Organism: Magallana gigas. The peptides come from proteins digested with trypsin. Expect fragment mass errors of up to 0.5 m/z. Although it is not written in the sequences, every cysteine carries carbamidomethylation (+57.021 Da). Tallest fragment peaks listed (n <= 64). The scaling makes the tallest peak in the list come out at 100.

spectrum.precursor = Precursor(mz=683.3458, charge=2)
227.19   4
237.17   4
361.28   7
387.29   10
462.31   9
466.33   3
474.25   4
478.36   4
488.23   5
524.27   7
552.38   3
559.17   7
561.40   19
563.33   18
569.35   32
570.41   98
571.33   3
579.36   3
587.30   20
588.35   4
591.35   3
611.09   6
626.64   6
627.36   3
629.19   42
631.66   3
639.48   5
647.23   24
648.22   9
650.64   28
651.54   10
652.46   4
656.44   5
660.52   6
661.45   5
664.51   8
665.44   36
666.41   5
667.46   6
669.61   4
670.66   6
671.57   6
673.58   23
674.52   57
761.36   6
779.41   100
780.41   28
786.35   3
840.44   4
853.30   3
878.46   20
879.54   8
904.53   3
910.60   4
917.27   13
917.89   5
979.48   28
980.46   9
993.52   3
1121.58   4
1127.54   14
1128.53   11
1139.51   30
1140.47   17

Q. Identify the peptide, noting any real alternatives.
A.
1. LICTVTDTTWR	near certain

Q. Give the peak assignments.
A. 227.19 (b2); 361.28 (y2); 387.29 (b3); 462.31 (y3); 488.23 (b4); 561.40 (y9-H2O++); 563.33 (y4); 569.35 (b5-H2O); 570.41 (y9++); 587.30 (b5); 588.35 (b5 isotope); 674.52 (precursor-H2O++); 761.36 (y6-H2O); 779.41 (y6); 780.41 (y6 isotope); 878.46 (y7); 879.54 (y7 isotope); 904.53 (b8); 979.48 (y8); 980.46 (y8 isotope); 1121.58 (y9-H2O); 1139.51 (y9); 1140.47 (y9 isotope)

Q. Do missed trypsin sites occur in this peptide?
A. Count: 0.

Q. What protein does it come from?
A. Novel STAND NTPase 3 domain-containing protein (CGI_10026128, K1QTJ2), residues 223 to 233.

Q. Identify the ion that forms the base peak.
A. At m/z 779.41 the ion is y6, which denotes the last 6 residues (TDTTWR), charge 1+.